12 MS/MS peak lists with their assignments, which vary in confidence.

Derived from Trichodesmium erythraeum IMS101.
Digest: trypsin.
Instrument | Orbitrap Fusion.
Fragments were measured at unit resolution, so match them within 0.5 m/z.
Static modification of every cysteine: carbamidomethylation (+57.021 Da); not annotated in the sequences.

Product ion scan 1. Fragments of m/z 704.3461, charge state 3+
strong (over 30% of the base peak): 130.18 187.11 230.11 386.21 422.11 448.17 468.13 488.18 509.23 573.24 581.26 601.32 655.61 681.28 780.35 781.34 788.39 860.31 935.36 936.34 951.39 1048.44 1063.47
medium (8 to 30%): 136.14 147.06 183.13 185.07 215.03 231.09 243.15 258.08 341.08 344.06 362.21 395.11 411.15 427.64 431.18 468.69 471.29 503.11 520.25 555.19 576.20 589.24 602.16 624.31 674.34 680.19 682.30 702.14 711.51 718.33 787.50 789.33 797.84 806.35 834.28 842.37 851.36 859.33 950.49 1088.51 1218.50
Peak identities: imm. Y 136.14, y1 147.06, y3 362.21, b6++ 395.11, b3 448.17, b7++ 468.13, y4 509.23, b9++ 581.26, y11++ 589.24, y5 624.31, b5 674.34, y6 681.28, y6 isotope 682.30, y7 780.35, y7 isotope 781.34, b6 788.39, b6 isotope 789.33, b7 935.36, b7 isotope 936.34, y9 950.49, b8 1048.44, y10 1063.47, b10 1218.50
Proposed peptide: YFHPENM(ox)ILGIVGDFNTK
Certainty: 99%
Chemical formula: C97H143N23O28S | Calculated mass: 2110.0194 Da | Precursor mass error: -1.4 ppm

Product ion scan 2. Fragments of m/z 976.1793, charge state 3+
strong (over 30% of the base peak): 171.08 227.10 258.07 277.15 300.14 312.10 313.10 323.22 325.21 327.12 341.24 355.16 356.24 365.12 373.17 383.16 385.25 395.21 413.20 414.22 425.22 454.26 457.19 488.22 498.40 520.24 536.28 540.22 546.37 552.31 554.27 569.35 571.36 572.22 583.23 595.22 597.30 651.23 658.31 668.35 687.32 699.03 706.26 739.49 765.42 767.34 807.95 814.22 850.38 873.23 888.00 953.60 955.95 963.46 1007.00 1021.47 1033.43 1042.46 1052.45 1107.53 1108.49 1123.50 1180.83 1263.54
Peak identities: b3 312.10, y3 373.17, b4 383.16, b5 454.26, y4 488.22, b11++ or y9++ 554.27, y5 651.23, b13++ 668.35, b11 or y9 1107.53, y11 1263.54
Proposed peptide: VIVAAPVKEEALNVVMGVNDNLYDPEK
Certainty: 90%
Chemical formula: C130H212N32O42S | Calculated mass: 2925.5158 Da | Precursor mass error: +0.1 ppm

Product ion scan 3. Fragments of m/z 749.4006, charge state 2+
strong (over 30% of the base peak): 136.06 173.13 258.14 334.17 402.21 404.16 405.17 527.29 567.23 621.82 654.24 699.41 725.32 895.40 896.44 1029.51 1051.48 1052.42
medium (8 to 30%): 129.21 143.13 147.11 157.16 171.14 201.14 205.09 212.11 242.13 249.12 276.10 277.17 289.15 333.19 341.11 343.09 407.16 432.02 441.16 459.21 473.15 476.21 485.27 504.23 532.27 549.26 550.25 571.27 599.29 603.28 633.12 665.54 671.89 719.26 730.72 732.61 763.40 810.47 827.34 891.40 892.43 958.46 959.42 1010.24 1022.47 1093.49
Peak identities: imm. Y 136.06, a2 143.13, y1 147.11, b2 171.14, y2-H2O 258.14, y2 276.10, y3 333.19, b3 334.17, y4 404.16, a5 476.21, b5 504.23, y5-H2O 549.26, y5 567.23, b6 603.28, y6 654.24, y7 725.32, y9 895.40, y9 isotope 896.44, y11 1051.48, y11 isotope 1052.42
Proposed peptide: AVYLGVGLASYAGEK
Certainty: 99%
Chemical formula: C69H108N16O21 | Calculated mass: 1496.7875 Da | Precursor mass error: -0.6 ppm

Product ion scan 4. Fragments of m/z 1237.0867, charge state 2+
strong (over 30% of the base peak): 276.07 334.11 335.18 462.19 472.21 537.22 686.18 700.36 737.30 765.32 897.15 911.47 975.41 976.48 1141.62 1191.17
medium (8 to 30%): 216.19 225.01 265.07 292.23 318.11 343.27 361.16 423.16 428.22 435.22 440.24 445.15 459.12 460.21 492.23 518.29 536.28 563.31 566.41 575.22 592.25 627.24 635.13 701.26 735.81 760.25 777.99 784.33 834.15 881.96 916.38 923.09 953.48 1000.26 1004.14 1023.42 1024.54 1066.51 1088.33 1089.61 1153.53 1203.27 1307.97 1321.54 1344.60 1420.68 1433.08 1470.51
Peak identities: b2 265.07, y2 276.07, b3-H2O 334.11, y3 423.16, b4-H2O 462.19, y4-H2O 518.29, y4 536.28, b5 627.24, y6 765.32, y8 975.41, y8 isotope 976.48, b9 1141.62
Proposed peptide: TYSQFWQISDEIPLNDLM(ox)EK
Certainty: 90%
Chemical formula: C111H165N25O37S | Calculated mass: 2472.1519 Da | Precursor mass error: +2.8 ppm

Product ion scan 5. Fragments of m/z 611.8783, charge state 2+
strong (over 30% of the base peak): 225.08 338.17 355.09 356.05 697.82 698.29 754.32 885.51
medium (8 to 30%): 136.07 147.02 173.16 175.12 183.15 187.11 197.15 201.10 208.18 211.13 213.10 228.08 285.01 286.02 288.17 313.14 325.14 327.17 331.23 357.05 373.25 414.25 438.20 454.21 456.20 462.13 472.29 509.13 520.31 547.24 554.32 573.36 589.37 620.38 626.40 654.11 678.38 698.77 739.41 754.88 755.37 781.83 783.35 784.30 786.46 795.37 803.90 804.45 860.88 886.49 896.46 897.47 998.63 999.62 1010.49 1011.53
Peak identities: y1 147.02, a2 197.15, b2 225.08, y3-H2O 313.14, y3 331.23, b3 338.17, y4-H2O 414.25, b6-H2O 547.24, b7 678.38, y8 786.46, y9 885.51, y9 isotope 886.49, y10 998.63, y10 isotope 999.62
Proposed peptide: SHIVAGLLTALK
Certainty: 95%
Chemical formula: C56H99N15O15 | Calculated mass: 1221.7445 Da | Precursor mass error: -2.0 ppm

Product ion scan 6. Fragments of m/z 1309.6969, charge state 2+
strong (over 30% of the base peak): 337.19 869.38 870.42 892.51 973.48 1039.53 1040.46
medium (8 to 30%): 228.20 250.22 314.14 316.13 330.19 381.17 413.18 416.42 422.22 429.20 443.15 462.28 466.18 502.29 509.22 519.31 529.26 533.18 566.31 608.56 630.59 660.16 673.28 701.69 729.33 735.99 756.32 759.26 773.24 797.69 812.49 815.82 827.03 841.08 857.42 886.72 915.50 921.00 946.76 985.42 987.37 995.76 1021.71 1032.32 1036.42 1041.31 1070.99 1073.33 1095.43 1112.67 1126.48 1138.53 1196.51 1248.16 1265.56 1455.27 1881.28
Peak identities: y3-NH3 316.13, b3-H2O 337.19, y5-NH3 502.29, y5 519.31, y9 869.38, y9 isotope 870.42, b8 915.50, y12 1138.53
Proposed peptide: EPQIYNLGPIQGIGIGVPGPVDAEGK
Certainty: 60%

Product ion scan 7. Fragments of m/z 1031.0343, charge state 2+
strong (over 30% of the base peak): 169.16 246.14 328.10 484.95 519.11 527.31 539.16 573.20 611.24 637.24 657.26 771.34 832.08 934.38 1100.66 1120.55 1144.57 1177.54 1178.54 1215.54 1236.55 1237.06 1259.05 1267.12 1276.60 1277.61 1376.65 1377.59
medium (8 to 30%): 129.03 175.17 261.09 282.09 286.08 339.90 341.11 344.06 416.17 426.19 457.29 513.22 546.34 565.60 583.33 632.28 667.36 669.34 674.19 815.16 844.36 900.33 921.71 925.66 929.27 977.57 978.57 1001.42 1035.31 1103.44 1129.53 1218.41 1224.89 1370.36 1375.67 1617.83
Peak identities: y1 175.17, b3-NH3 339.90, a4 416.17, b4-H2O 426.19, b5 573.20, y5 669.34, y10-NH3 1103.44, y10 1120.55, y11 1177.54, y12 1276.60, y12 isotope 1277.61, y13 1375.67, y15 1617.83
Proposed peptide: NNQSEIVVGPAVLATETYR
Certainty: 90%
Chemical formula: C89H145N25O31 | Calculated mass: 2060.0538 Da | Precursor mass error: +0.1 ppm

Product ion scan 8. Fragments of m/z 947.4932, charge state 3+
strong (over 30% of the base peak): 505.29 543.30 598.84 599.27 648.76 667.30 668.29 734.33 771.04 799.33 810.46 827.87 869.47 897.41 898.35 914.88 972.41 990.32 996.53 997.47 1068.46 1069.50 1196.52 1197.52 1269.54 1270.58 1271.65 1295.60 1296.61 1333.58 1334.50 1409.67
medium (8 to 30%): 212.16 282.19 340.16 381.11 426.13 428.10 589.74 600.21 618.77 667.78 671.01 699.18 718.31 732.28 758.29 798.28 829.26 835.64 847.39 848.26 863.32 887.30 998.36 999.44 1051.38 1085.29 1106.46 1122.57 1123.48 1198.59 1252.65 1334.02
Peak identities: b3-H2O 282.19, b4-H2O 381.11, y5 505.29, b11++ 598.84, y11++ 618.77, b12++ 648.76, y12++ 667.30, b7 732.28, y7 734.33, y8 847.39, b8 869.47, y16++ 887.30, b9 or b18++ 997.47, b10-NH3 1051.38, b10 1068.46, b10 isotope 1069.50, y10 1122.57, y10 isotope 1123.48, b11 1196.52, b11 isotope 1197.52, b12 1295.60, y12 1333.58
Proposed peptide: LSVVAFDHQAQVIVPNQM(ox)INDSASIK
Certainty: 90%
Chemical formula: C124H202N34O40S | Calculated mass: 2839.4538 Da | Precursor mass error: +1.4 ppm

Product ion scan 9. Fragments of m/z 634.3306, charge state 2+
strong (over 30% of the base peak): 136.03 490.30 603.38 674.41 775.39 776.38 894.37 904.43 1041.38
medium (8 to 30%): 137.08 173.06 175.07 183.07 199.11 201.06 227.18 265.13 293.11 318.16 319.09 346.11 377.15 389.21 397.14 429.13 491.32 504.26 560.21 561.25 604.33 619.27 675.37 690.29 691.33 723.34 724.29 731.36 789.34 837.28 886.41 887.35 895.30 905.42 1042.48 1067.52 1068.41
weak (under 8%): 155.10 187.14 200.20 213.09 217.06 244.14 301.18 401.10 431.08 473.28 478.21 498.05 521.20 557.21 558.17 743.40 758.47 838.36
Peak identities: imm. Y 136.03, a2 173.06, y1 175.07, b2-H2O 183.07, b2 201.06, b3-H2O 346.11, y3 389.21, y4-NH3 473.28, y4 490.30, y4 isotope 491.32, y5 603.38, y5 isotope 604.33, y6 674.41, y6 isotope 675.37, y7-NH3 758.47, y7 775.39, y7 isotope 776.38, y8 904.43, y8 isotope 905.42, y9 1067.52, y9 isotope 1068.41
Proposed peptide: EAYETALTTLR
Certainty: 99%
Chemical formula: C55H90N14O20 | Calculated mass: 1266.6456 Da | Precursor mass error: +0.8 ppm

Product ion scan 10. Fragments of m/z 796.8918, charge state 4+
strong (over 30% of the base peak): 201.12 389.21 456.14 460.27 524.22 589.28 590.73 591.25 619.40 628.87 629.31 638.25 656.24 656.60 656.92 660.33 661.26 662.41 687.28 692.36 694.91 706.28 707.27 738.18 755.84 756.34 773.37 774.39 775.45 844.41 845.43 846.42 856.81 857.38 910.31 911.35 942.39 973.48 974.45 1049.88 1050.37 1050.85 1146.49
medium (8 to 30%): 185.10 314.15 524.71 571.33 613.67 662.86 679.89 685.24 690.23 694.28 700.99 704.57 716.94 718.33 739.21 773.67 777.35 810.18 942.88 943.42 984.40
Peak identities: y3 389.21, y4 460.27, b8++ 524.22, y5-H2O 571.33, y5 589.28, y6 660.33, y6 isotope 661.26, b11++ or b6-H2O 706.28, b12++ 755.84, y7 773.37, y8 844.41, y8 isotope 845.43, b14++ 857.38, b7 910.31, b7 isotope 911.35, b16++ 942.39, y9 973.48, b17-NH3++ or b17-H2O++ 984.40, b18++ 1050.37, b9 1146.49
Proposed peptide: RFEAYGWHVQHVSDGNTNLEAIAEAIEK
Certainty: 99%
Chemical formula: C141H210N40O45 | Calculated mass: 3183.5374 Da | Precursor mass error: +0.2 ppm

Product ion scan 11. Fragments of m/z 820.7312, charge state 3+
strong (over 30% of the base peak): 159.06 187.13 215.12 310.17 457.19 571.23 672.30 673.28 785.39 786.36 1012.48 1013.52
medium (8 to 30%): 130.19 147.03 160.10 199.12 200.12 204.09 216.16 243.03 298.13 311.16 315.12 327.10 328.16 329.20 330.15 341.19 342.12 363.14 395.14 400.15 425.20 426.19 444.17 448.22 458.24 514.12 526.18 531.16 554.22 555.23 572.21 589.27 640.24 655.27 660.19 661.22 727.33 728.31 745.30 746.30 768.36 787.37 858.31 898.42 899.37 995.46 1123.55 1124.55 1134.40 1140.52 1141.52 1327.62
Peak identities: y1 147.03, imm. W 159.06, a2 187.13, b2 215.12, y2 310.17, b3 328.16, y3 or b4 457.19, b5-H2O 526.18, y4-NH3 554.22, y4 571.23, y4 isotope 572.21, b6-H2O 640.24, y5 672.30, b7-H2O 727.33, b7 745.30, y6-NH3 768.36, y6 785.39, y6 isotope 786.36, y13++ or b8-H2O 858.31, y7 898.42, y7 isotope 899.37, y8-NH3 995.46, y8 1012.48, y18++ or y9-NH3 1123.55, b10 1134.40, y9 1140.52, y9 isotope 1141.52
Proposed peptide: TLIESNSMEEWQNLLTNFYK
Certainty: 99%
Chemical formula: C110H166N26O36S | Calculated mass: 2459.1679 Da | Precursor mass error: +1.6 ppm

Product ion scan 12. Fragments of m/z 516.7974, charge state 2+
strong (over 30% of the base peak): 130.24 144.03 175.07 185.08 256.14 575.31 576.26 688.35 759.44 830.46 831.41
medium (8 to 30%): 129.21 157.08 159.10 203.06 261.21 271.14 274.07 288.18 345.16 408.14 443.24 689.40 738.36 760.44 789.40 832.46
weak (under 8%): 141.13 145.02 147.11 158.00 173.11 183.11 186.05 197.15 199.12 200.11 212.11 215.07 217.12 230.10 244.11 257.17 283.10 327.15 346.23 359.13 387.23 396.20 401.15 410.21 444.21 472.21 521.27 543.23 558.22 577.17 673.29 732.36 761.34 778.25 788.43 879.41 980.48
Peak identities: y1-H2O 157.08, y1 or a2 175.07, b2-H2O 185.08, b2 203.06, b3-H2O 256.14, y2-NH3 271.14, b3 274.07, y2 288.18, b4-H2O 327.15, b4 345.16, y3 387.23, y5-NH3 558.22, y5 575.31, y5 isotope 576.26, y6 688.35, y6 isotope 689.40, y7 759.44, y7 isotope 760.44, y8 830.46, y8 isotope 831.41
Proposed peptide: TTAALGMVIR
Certainty: 99%
Chemical formula: C44H81N13O13S | Calculated mass: 1031.5798 Da | Precursor mass error: +0.5 ppm